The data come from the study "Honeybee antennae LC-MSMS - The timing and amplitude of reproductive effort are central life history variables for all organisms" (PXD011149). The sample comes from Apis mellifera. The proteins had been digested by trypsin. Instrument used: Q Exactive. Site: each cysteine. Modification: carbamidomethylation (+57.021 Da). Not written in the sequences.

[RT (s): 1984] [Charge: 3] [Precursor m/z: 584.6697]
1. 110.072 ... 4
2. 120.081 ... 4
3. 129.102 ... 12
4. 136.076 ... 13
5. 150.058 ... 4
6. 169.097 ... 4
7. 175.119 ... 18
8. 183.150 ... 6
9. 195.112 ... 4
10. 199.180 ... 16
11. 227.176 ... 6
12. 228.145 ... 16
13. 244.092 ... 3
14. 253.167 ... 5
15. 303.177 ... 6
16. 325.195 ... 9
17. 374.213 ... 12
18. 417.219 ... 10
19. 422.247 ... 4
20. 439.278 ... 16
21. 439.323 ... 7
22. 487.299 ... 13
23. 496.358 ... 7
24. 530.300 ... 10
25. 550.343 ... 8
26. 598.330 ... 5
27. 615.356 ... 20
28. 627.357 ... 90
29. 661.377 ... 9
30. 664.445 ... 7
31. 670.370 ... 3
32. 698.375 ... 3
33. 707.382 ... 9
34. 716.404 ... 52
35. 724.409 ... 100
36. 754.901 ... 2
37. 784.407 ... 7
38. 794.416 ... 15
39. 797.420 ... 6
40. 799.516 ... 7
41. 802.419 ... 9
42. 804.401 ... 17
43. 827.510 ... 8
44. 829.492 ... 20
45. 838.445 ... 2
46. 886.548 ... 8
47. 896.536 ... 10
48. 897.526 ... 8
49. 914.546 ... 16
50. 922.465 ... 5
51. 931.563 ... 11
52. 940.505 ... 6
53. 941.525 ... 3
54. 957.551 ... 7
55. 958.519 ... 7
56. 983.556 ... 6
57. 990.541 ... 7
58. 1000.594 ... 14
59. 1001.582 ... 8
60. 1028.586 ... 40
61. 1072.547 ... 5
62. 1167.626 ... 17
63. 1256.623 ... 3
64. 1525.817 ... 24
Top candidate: IIIRPAYSNPPINGAR [very high, 99%]
Mods: none; Molecular formula: C79H130N24O21; Theoretical neutral mass: 1750.9842 Da; Explained intensity: 61%; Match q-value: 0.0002
Assignments: 136.08 (immonium Y), 169.10 (internal PA), 175.12 (y(1)), 195.11 (internal PP), 199.18 (a(2)), 227.18 (b(2)), 303.18 (y(3)), 417.22 (y(4)), 496.36 (b(4)), 530.30 (y(5)), 627.36 (y(6)), 664.45 (b(6)), 707.38 (y(7)-NH3), 716.40 (b(13)-H2O²⁺), 724.41 (y(7)), 754.90 (y(14)-NH3²⁺), 799.52 (a(7)), 827.51 (b(7)), 838.45 (y(8)), 886.55 (a(8)), 896.54 (b(8)-H2O), 897.53 (b(8)-NH3), 914.55 (b(8)), 1000.59 (a(9)), 1028.59 (b(9)), 1256.62 (y(12)), 1525.82 (y(14))
Apparently also in the isolation window: RAPPKEDQLTQIAQR, charge 3, m/z 584.32; its peaks: 228.15 (b(2)), 325.20 (b(3)), 374.21 (y(3)), 422.25 (b(4)), 487.30 (y(4)), 550.34 (b(5)), 615.36 (y(5)), 794.42 (b(7)), 922.47 (b(8))